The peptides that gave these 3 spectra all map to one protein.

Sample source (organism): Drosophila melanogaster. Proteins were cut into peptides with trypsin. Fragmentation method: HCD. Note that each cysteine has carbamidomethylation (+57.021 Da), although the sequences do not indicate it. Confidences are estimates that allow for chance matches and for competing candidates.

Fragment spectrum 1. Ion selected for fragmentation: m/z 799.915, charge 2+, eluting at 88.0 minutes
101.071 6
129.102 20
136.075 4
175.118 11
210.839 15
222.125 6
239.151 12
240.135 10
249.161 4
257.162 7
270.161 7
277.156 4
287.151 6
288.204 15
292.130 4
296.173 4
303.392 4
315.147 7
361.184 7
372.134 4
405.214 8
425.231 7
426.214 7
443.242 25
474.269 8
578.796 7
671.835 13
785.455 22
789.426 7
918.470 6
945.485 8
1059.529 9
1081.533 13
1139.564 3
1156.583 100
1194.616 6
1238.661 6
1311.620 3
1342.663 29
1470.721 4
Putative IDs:
1) KQWPNCPTIGEIR (prob. 99%)
Peak assignments:
101.071 6 imm(Q)
129.102 20 unknown
136.075 4 unknown
175.118 11 y1
210.839 15 unknown
222.125 6 unknown
239.151 12 b2-H2O
240.135 10 b2-NH3
249.161 4 unknown
257.162 7 b2
270.161 7 unknown
277.156 4 unknown
287.151 6 QW-CO internal
288.204 15 y2
292.130 4 unknown
296.173 4 unknown
303.392 4 unknown
315.147 7 QW internal
361.184 7 unknown
372.134 4 PNC internal
405.214 8 unknown
425.231 7 b3-H2O
426.214 7 b3-NH3
443.242 25 b3
474.269 8 y4
578.796 7 y10^2
671.835 13 y11^2
785.455 22 y7
789.426 7 unknown
918.470 6 unknown
945.485 8 y8
1059.529 9 y9
1081.533 13 unknown
1139.564 3 y10-NH3
1156.583 100 y10
1194.616 6 unknown
1238.661 6 unknown
1311.620 3 b11
1342.663 29 y11
1470.721 4 y12

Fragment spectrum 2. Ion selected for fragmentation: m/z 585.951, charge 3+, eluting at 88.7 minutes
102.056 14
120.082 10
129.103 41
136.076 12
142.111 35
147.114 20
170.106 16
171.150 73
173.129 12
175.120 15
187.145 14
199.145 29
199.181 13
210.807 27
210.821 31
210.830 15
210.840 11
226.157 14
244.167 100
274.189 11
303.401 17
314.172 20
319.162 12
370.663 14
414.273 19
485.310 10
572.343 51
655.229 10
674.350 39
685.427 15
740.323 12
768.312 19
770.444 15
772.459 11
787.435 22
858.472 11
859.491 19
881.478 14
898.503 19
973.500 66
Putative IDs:
1) GQDHCGIESSISAGLPK (prob. 99%)
Peak assignments:
102.056 14 imm(E)
120.082 10 unknown
129.103 41 y1-H2O
136.076 12 unknown
142.111 35 unknown
147.114 20 y1
170.106 16 unknown
171.150 73 unknown
173.129 12 unknown
175.120 15 unknown
187.145 14 unknown
199.145 29 unknown
199.181 13 unknown
210.807 27 unknown
210.821 31 unknown
210.830 15 unknown
210.840 11 unknown
226.157 14 y2-H2O
244.167 100 y2
274.189 11 unknown
303.401 17 unknown
314.172 20 unknown
319.162 12 unknown
370.663 14 unknown
414.273 19 y4
485.310 10 y5
572.343 51 y6
655.229 10 b6
674.350 39 unknown
685.427 15 y7
740.323 12 a7
768.312 19 b7
770.444 15 unknown
772.459 11 y8
787.435 22 unknown
858.472 11 unknown
859.491 19 y9
881.478 14 unknown
898.503 19 unknown
973.500 66 unknown
Apparently also in the isolation window: VVDALGNAIDGK, 2+, precursor 586.32. Ions: b2 (199.145), b3 (314.172), y3 (319.162), y7 (674.350), y8 (787.435), y9 (858.472), y10 (973.500)

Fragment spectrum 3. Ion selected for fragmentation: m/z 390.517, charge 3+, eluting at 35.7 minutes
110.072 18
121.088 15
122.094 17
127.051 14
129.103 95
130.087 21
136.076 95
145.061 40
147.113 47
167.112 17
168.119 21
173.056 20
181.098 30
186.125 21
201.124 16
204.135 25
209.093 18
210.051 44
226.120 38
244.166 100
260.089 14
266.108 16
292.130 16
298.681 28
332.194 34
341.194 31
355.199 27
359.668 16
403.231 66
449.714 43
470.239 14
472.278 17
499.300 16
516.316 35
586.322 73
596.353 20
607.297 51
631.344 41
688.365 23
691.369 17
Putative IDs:
1) DGVYQHEHGK (prob. 99%)
Peak assignments:
110.072 18 imm(H)
121.088 15 unknown
122.094 17 unknown
127.051 14 unknown
129.103 95 y1-H2O
130.087 21 y1-NH3
136.076 95 imm(Y)
145.061 40 a2
147.113 47 y1
167.112 17 unknown
168.119 21 unknown
173.056 20 b2
181.098 30 unknown
186.125 21 y2-H2O
201.124 16 unknown
204.135 25 y2
209.093 18 unknown
210.051 44 unknown
226.120 38 unknown
244.166 100 unknown
260.089 14 unknown
266.108 16 unknown
292.130 16 unknown
298.681 28 unknown
332.194 34 unknown
341.194 31 y3
355.199 27 unknown
359.668 16 y6-NH3^2
403.231 66 unknown
449.714 43 y7^2
470.239 14 y4
472.278 17 unknown
499.300 16 unknown
516.316 35 unknown
586.322 73 unknown
596.353 20 unknown
607.297 51 y5
631.344 41 unknown
688.365 23 unknown
691.369 17 unknown

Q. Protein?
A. Cathepsin B, isoform A (CtsB, Q9VY87).

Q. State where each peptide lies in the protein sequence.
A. KQWPNCPTIGEIR (95-107), DGVYQHEHGK (270-279), GQDHCGIESSISAGLPK (323-339).

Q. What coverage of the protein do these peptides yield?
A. Together they cover 40 out of 340 residues (12%).